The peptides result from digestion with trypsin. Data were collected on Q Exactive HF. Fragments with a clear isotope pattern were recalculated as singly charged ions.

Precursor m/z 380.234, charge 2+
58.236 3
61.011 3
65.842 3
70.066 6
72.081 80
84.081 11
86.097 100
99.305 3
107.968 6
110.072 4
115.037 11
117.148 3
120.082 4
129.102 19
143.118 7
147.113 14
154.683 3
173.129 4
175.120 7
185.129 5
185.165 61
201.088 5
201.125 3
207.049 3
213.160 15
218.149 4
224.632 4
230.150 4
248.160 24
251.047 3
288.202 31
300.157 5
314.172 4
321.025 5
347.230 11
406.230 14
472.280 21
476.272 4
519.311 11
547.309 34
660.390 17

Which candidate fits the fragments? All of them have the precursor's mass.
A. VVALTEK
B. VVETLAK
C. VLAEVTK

C, which is VLAEVTK. In terms of matched b and y ions, the counts are 2 for A, 3 for B and 7 for C.

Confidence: near certain, 99%
What each peak is:
147.11: y1
248.16: y2
347.23: y3
476.27: y4
547.31: y5
660.39: y6
213.16: b2
129.10: y1-H2O
230.15: y2-H2O
185.17: a2
173.13: int VT-CO
185.13: int LA
201.09: int AE
201.13: int VT
300.16: int AEV
314.17: int LAE
72.08: imm. V
84.08: imm. K-NH3
86.10: imm. L/I